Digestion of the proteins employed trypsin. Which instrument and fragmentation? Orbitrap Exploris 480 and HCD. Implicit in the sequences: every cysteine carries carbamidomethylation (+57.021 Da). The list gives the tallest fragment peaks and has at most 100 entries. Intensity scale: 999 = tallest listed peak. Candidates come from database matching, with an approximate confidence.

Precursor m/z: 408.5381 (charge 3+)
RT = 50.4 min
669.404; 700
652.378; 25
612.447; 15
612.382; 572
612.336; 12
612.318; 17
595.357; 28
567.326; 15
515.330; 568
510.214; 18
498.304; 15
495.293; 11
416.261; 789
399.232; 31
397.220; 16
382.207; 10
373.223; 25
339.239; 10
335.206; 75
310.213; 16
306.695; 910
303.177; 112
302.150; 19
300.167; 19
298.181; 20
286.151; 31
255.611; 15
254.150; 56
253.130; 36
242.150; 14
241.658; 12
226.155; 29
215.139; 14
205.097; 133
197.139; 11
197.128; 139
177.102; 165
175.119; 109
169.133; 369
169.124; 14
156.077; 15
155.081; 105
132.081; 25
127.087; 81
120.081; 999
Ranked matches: {"KGNPIGFPCPH": "55%"}
Neutral mass: 1222.592 Da
Interpreted peaks: imm. F 120.081; y1 156.077; y2 253.130; y4 2+ 255.611; b3 300.167; b4 397.220; y4 510.214; b6 567.326